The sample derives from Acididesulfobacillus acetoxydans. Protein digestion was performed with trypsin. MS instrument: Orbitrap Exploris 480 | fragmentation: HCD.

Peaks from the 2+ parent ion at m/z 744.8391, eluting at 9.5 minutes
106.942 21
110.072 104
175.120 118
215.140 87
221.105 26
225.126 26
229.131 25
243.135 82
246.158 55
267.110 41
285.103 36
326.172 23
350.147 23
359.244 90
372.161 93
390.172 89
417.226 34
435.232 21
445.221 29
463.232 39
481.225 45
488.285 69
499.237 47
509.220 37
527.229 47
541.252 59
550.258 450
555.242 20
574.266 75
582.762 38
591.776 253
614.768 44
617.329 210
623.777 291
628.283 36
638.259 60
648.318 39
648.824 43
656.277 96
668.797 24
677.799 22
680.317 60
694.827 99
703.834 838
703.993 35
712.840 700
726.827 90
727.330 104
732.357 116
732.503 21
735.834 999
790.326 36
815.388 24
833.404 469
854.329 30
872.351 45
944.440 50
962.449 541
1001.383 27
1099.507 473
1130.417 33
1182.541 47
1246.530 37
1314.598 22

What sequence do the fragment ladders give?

The precursor sits at m/z 744.8391 with charge 2+, so the neutral mass is 1487.664 Da.

y series | from C-terminus | start H2O + H+ (19.018):
y1 175.120: +156.102 = R
y2 246.158: +71.038 = A
y3 359.244: +113.086 = L/I
y4 488.285: +129.041 = E
y5 617.329: +129.044 = E
y6 732.357: +115.028 = D
y7 833.404: +101.047 = T
y8 962.449: +129.045 = E
y9 1099.507: +137.058 = H
From: last y ion; to: whole peptide (MH+); difference: 389.16 = a stretch of undetermined residues

b fragments, read from the N-terminus, starting with one proton (1.007):
b2 243.135: +242.128 = a gap (could be E + L/I, or K + N, in either order)
b3 390.172: +147.037 = M(+15.99)
b4 527.229: +137.057 = H
b5 656.277: +129.048 = E
b7 872.351: +216.074 = a gap (could be C + L/I, or D + T, or E + S, in either order)

Reading, N- to C-terminus: {242.128}M[Oxidation]HETDEELAR (unresolved stretches are given as masses). L stands for leucine or isoleucine, which have the same mass.

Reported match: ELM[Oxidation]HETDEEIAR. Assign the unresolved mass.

242.128: EL, 242.127 by calculation
Whole peptide: calculated 1487.656 Da, measured 1487.664.

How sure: 99%
Assigned peaks: p-H2O^2 735.83 | p-CH4SO^2 712.84 | y8 962.45 | y9 1099.51 | y7 833.40 | y9^2 550.26 | y10^2 623.78 | y10-CH4SO^2 591.78 | y5 617.33 | y1 175.12 | y6 732.36 | H immonium 110.07 | b5 656.28 | b3-H2O 372.16 | y3 359.24 | b3 390.17 | a2 215.14 | b2 243.14 | y4 488.29 | y11^2 680.32 | b5-H2O 638.26 | y9-H2O^2 541.25 | y2 246.16 | y8-H2O 944.44 | a4 499.24 | b4 527.23 | y10-CH4SO 1182.54 | b7 872.35 | y10-H2O^2 614.77 | y11-CH4SO^2+i 648.82 | internal HE 267.11 | y11-CH4SO^2 648.32 | b4-CH4SO 463.23 | b4-H2O 509.22 | internal M[Oxidation]H 285.10 | a5 628.28 | b2-H2O 225.13 | y2-NH3 229.13 | y7-H2O 815.39 | b3-CH4SO 326.17